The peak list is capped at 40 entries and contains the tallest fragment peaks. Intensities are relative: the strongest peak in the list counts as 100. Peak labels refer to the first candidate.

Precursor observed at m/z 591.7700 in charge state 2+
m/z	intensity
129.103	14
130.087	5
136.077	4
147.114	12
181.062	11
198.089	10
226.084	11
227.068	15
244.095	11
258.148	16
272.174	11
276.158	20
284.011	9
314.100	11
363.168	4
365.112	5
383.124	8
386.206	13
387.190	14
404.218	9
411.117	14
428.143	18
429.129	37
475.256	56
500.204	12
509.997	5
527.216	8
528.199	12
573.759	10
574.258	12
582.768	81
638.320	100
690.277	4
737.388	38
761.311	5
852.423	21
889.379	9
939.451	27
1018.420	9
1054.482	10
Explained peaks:
147.114 y1
276.158 y2
404.218 y3
475.256 y4
638.320 y5
737.388 y6
852.423 y7
939.451 y8
1054.482 y9
244.095 b2
129.103 y1-18
130.087 y1-17
258.148 y2-18
386.206 y3-18
387.190 y3-17
226.084 b2-18
227.068 b2-17
314.100 b3-17
428.143 b4-18
429.129 b4-17
527.216 b5-18
528.199 b5-17
690.277 b6-18
761.311 b7-18
889.379 b8-18
1018.420 b9-18
582.768 parent-18^2
363.168 int YAQ
136.077 imm(Y)
Proposed peptide: QN[Deamidated]SDVYAQEK [almost certain]
Mods: deamidation on N2 | Formula: C49H75N13O21 | Backbone bonds with an ion: 9 of 9 | Source protein: Farnesyl pyrophosphate synthase (FDPS, P14324) | Measured neutral mass: 1181.525 Da | Order not shown by the fragments: none

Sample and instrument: The specimen is from Homo sapiens. Fragmentation = HCD.